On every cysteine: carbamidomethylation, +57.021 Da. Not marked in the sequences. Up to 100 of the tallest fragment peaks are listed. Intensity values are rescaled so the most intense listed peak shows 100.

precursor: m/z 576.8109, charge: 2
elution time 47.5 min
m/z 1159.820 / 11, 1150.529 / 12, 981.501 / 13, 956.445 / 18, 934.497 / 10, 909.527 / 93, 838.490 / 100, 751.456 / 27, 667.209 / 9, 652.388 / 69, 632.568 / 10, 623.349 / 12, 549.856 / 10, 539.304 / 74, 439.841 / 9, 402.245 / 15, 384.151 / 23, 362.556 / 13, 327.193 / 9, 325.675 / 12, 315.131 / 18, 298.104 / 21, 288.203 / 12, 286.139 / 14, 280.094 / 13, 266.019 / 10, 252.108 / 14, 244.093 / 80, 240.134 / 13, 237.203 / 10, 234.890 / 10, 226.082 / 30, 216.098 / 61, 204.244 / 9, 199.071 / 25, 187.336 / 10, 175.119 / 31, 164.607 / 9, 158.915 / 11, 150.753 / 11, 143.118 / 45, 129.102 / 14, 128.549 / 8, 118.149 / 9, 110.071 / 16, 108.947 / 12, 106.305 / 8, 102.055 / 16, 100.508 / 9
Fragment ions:
- 175.119: y1 +R
- 288.203: y2 +L
- 402.245: y3 +N
- 539.304: y4 +H
- 652.388: y5 +L
- 751.456: y6 +V
- 838.490: y7 +S
- 909.527: y8 +A
- 244.093: b2 +NE
- 315.131: b3 +A
- 226.082: b2-H2O
- 298.104: b3-NH3
- 384.151: b4-H2O
- 216.098: a2
- 252.108: HN internal
- 102.055: Imm-E
- 110.071: Imm-H
Peptide call: NEASVLHNLR
Confidence in the match: high, 99%
PTMs: none; Formula: C48H81N17O16; Calculated mass: 1151.6047 Da

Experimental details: Species sampled: Homo sapiens. Recorded for this sample: clinical group: histologically normal; time: adult; material: esophagus; extract: basic reversed-phase peptide fractionation; method: basic reversed-phase fractionation, LTQ Orbitrap Velos; fraction: 10. Precursor fragmentation: HCD.